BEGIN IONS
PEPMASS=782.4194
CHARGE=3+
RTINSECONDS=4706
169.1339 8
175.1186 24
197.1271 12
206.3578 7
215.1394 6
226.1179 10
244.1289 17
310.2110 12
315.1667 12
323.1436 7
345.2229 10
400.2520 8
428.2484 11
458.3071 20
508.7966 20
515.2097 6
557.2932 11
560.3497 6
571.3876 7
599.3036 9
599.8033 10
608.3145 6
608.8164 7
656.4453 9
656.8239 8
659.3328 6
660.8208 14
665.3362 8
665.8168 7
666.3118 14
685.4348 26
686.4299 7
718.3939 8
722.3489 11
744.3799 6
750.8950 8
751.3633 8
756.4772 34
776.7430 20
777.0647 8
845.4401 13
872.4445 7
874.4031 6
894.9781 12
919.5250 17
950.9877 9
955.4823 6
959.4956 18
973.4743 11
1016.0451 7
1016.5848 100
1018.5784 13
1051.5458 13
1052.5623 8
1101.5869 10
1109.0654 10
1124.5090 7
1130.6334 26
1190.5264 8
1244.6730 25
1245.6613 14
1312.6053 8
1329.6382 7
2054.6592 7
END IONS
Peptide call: KDAIEVESTKNNPYANIIAVR
Certainty: high, 99%
Share of listed intensity explained: 70%
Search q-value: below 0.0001
Order not shown by the fragments: E7-S8, A19-V20
Ions assigned:
y1: 175.1186
b2-H2O: 226.1179
b2: 244.1289
b3: 315.1667
y3: 345.2229
a4: 400.2520
b4: 428.2484
y4: 458.3071
y9^2: 508.7966
b5: 557.2932
y5: 571.3876
b11-H2O^2: 599.3036
b11-NH3^2: 599.8033
b11^2: 608.3145
b11^2 isotope: 608.8164
b12-NH3^2: 656.8239
b12^2: 665.3362
y6: 685.4348
y7: 756.4772
prec-NH3^3: 776.7430
y15^2: 845.4401
b8: 872.4445
y16^2: 894.9781
y8: 919.5250
y17-NH3^2: 950.9877
b9-H2O: 955.4823
y17^2: 959.4956
b9: 973.4743
y18^2: 1016.0451
y9: 1016.5848
y19^2: 1051.5458
b10: 1101.5869
y20^2: 1109.0654
y10: 1130.6334
y11: 1244.6730
b12: 1329.6382

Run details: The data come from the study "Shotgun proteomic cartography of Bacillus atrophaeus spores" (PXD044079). The sample was sourced from Bacillus atrophaeus ATCC 9372. Experimental condition: strain: ATCC 9372; material: spores; extract: SDS-PAGE single band, trypsin digest. For digestion, trypsin was used. What were the spectra measured on? Q Exactive HF.